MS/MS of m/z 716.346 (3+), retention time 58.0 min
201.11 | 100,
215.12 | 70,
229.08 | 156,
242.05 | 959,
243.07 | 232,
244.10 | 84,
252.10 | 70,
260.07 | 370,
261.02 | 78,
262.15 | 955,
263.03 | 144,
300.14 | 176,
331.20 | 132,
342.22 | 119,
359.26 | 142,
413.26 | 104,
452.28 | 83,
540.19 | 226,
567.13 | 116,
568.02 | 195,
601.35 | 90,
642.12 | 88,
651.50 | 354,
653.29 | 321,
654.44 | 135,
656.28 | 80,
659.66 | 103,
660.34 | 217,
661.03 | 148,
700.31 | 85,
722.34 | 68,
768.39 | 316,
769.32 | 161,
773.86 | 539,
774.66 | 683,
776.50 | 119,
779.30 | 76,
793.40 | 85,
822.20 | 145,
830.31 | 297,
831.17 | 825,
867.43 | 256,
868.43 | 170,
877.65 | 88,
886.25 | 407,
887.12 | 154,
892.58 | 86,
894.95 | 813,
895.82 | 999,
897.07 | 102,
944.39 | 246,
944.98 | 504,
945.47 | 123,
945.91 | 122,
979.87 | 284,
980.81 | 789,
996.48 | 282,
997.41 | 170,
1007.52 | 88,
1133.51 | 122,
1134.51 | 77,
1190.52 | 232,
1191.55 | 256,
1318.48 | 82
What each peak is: 262.15 is y(2); 540.19 is y(4); 653.29 is y(5); 768.39 is y(6); 867.43 is y(7); 996.48 is y(8); 1133.51 is y(9); 1190.52 is y(10); 1318.48 is y(11); 659.66 is y(11)(2+); 773.86 is y(13)(2+); 830.31 is y(14)(2+); 894.95 is y(15)(2+); 944.39 is y(16)(2+); 979.87 is y(17)(2+); 260.07 is b(3); 359.26 is b(4); 601.35 is b(6); 886.25 is b(16)(2+); 242.05 is b(3)-H2O; 331.20 is a(4); 567.13 is y(9)(2+) or b(11)-H2O(2+); 654.44 is y(5)+i; 769.32 is y(6)+i; 868.43 is y(7)+i; 997.41 is y(8)+i
Best match: STAVELLDQGHEVDIYDSR
Match probability: 99%
Formula: C91H143N25O35 | Calculated monoisotopic mass: 2146.0178 Da | Backbone bonds with an ion: 15 of 18 | Precursor neutral mass: 2146.016 Da | Residues the ladder does not order: S1-T2, L7-D8, S18-R19

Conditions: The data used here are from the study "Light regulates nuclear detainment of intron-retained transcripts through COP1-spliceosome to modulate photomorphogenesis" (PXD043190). This one is from Arabidopsis thaliana. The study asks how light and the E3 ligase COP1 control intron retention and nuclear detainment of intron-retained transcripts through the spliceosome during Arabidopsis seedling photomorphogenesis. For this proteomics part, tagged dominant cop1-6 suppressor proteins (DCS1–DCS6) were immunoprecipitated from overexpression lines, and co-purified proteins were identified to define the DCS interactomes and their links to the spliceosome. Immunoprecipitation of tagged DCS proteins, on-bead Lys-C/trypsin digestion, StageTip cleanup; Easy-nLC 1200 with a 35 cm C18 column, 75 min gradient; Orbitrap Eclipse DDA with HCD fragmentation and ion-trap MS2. The sample: genotype: DCS6 overexpression (YFP tag); treatment: immunoprecipitation bait DCS6 (YFP tag). Proteolysis was carried out with trypsin. Acquired with HCD fragmentation. Fragment tolerance: 0.5 m/z.